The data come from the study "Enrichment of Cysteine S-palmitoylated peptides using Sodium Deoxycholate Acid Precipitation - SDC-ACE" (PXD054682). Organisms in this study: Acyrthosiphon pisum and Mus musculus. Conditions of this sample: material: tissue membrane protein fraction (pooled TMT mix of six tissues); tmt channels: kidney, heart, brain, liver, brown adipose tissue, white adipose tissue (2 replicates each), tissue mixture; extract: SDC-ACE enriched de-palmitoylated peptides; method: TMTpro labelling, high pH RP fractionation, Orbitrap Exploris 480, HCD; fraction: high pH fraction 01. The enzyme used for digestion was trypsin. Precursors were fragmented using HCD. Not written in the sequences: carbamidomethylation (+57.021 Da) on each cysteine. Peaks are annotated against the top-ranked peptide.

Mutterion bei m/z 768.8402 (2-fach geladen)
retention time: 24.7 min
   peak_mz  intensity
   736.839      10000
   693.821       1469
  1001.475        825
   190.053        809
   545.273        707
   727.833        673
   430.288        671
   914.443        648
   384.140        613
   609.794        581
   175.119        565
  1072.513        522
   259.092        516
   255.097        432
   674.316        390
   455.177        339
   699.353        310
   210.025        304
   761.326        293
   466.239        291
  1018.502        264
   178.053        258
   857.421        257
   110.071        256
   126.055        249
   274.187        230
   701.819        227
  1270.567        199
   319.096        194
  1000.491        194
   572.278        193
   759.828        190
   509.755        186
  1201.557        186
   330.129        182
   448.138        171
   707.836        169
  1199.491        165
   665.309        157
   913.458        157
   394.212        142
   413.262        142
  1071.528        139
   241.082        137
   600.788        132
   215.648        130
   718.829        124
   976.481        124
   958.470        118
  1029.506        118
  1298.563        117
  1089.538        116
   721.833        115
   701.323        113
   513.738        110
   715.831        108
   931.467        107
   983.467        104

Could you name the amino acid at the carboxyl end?
R (arginine).

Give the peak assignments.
[(175.119, "y1 +R"), (274.187, "y2 +V"), (430.288, "y3 +R"), (394.212, "y7^2+"), (931.467, "y9 +GS"), (466.239, "y9^2+"), (1018.502, "y10 +S"), (509.755, "y10^2+"), (1089.538, "y11 +A"), (545.273, "y11^2+"), (609.794, "y12^2+ +E"), (674.316, "y13^2+ +E"), (190.053, "b1 +(+42.01)-M(+15.99)"), (319.096, "b2 +E"), (448.138, "b3 +E"), (413.262, "y3-17"), (699.353, "y6-17"), (857.421, "y8-17"), (913.458, "y9-18"), (914.443, "y9-17"), (1000.491, "y10-18"), (1001.475, "y10-17"), (1071.528, "y11-18"), (1072.513, "y11-17"), (1201.557, "y12-17"), (600.788, "y12-18^2+"), (665.309, "y13-18^2+"), (255.097, "b2-64"), (384.140, "b3-64"), (455.177, "b4-64"), (1199.491, "b12-64"), (1298.563, "b13-64"), (736.839, "prec-64^2+"), (759.828, "prec-18^2+"), (330.129, "int EEA")]

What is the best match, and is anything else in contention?
(+42.01)-M(+15.99)EEASGSAGNDRVR
Confidence in the match: 0.99